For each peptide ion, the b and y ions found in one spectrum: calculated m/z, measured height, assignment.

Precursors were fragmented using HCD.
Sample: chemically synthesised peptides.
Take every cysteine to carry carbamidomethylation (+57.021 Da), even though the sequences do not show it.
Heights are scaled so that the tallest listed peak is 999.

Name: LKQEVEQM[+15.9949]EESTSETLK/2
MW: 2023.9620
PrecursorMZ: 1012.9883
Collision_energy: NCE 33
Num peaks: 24
147.113 549 y1
242.186 999 b2
260.197 490 y2
361.245 779 y3
370.245 949 b3
490.287 250 y4
499.287 360 b4
577.319 649 y5
598.356 420 b5
678.367 360 y6
727.398 340 b6
765.399 719 y7
855.457 160 b7
883.393 210 b15 2+
894.441 390 y8
956.446 280 y16 2+
1023.484 619 y9
1170.519 440 y10
1260.578 150 b10
1298.578 290 y11
1427.621 549 y12
1526.689 220 y13
1655.732 240 y14
1783.790 110 y15

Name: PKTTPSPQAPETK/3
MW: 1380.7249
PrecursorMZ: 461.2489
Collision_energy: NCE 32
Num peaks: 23
147.113 100 y1
226.155 190 b2
237.632 110 y4 2+
248.160 599 y2
263.155 30 b5 2+
273.150 30 y5 2+
306.671 70 b6 2+
327.203 50 b3
355.198 100 b7 2+
385.706 879 y7 2+
419.227 60 b8 2+
428.250 140 b4
454.745 20 b9 2+
474.256 999 y4
477.748 30 y9 2+
545.293 799 y5
612.335 340 b6
673.352 290 y6
770.404 749 y7
837.446 60 b8
857.436 70 y8
908.484 30 b9
954.489 20 y9

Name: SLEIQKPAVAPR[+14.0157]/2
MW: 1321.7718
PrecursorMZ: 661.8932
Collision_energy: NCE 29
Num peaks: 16
189.135 30 y1
201.123 170 b2
286.187 70 y2
330.166 430 b3
357.224 50 y3
376.742 30 y7 2+
440.772 30 y8 2+
443.250 130 b4
497.314 140 y9 2+
561.835 150 y10 2+
571.309 90 b5
624.383 999 y6
752.478 290 y7
880.536 320 y8
993.620 90 y9
1122.663 30 y10

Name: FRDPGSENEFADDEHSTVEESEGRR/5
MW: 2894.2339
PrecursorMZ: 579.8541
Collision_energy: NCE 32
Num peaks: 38
175.119 95 y1
194.624 63 y3 2+
210.106 21 b3 2+
302.662 105 y5 2+
304.177 53 b2
330.659 63 b6 2+
367.183 95 y6 2+
388.242 32 y3
395.180 32 b7 2+
419.204 347 b3
429.541 126 y11 3+
431.704 42 y7 2+
452.201 42 b8 2+
472.555 63 y12 3+
481.239 42 y8 2+
510.897 179 y13 3+
516.257 21 b4
516.723 105 b9 2+
531.762 105 y9 2+
549.240 463 y14 3+
572.919 999 y15 3+
575.278 536 y10 2+
590.257 11 b10 2+
604.316 32 y5
621.942 410 y16 3+
643.808 368 y11 2+
660.310 284 b6
664.956 32 y17 3+
683.289 11 b12 2+
708.329 242 y12 2+
733.359 21 y6
765.843 273 y13 2+
789.353 252 b7
823.356 494 y14 2+
858.875 494 y15 2+
903.396 126 b8
932.409 137 y16 2+
1032.438 63 b9

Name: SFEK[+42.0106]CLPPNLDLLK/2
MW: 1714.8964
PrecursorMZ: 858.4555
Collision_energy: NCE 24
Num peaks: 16
147.113 30 y1
235.108 20 b2
260.197 10 y2
364.150 20 b3
373.281 20 y3
488.308 20 y4
534.256 120 b4
676.884 100 y11 2+
694.286 80 b5
741.405 40 y12 2+
807.371 180 b6
812.488 40 y7
909.540 999 y8
1022.624 150 y9
1182.655 180 y10
1352.761 20 y11